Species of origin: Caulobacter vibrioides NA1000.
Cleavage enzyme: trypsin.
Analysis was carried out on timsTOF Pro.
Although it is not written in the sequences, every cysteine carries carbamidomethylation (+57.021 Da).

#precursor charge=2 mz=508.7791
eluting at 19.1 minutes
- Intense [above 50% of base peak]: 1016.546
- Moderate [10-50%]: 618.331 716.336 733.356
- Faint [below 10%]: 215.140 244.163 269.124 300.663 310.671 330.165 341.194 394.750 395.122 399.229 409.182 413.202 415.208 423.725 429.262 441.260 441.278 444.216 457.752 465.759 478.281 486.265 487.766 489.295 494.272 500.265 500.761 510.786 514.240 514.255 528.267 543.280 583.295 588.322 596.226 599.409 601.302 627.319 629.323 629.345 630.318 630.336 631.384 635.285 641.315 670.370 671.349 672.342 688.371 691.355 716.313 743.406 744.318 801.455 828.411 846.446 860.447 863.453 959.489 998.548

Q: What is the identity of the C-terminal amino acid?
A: Arginine, written R.

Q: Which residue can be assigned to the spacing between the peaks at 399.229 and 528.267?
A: A gap of 129.038 fits glutamate (E), residue mass 129.043.

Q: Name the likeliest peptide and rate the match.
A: GLIDESARR
Reliability: 0.95

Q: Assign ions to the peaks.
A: 300.663 (y5-H2O++), 399.229 (b4), 413.202 (b8-NH3++), 415.208 (y7-NH3++), 423.725 (y7++), 489.295 (y4), 500.265 (p-NH3++), 528.267 (b5), 601.302 (y5-NH3), 618.331 (y5), 716.336 (y6-NH3), 733.356 (y6), 846.446 (y7), 1016.546 (p)

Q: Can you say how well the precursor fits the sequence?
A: The calculated value is m/z 508.7778, and the resulting error is +2.5 ppm.